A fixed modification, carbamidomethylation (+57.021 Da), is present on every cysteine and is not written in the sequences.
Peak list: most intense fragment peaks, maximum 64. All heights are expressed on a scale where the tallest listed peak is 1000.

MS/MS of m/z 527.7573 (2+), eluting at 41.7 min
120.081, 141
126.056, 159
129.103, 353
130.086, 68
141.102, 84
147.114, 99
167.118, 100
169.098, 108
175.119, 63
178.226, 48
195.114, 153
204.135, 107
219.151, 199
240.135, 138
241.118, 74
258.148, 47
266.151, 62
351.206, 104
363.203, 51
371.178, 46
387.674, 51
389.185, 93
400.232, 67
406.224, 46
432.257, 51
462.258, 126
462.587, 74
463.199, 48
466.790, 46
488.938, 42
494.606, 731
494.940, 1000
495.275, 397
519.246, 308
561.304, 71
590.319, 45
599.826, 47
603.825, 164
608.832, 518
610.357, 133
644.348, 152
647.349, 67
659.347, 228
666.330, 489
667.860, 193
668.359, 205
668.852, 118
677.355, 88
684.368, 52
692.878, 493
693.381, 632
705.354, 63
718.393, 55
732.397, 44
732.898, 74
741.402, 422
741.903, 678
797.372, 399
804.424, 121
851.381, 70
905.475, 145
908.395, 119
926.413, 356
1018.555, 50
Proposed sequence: KEMPSMFGK (99%)
PTMs: none
Explained intensity: 26%
Cleavages seen: 6 of 8
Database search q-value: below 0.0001
Order not shown by the fragments: P4-M6
Annotation: 666.330 y6 | 797.372 y7 | 926.413 y8 | 129.103 y1-H2O | 519.246 parent-NH3^2 | 120.081 imm(F) | 240.135 b2-H2O | 908.395 b8 | 204.135 y2 | 351.206 y3 | 147.114 y1 | 389.185 b3 | 241.118 b2-NH3 | 851.381 b7 | 130.086 y1-NH3 | 258.148 b2 | 371.178 b3-H2O

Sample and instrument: Digest: trypsin. The peptide ions were fragmented by HCD; the mass spectrometer was Orbitrap Fusion Lumos.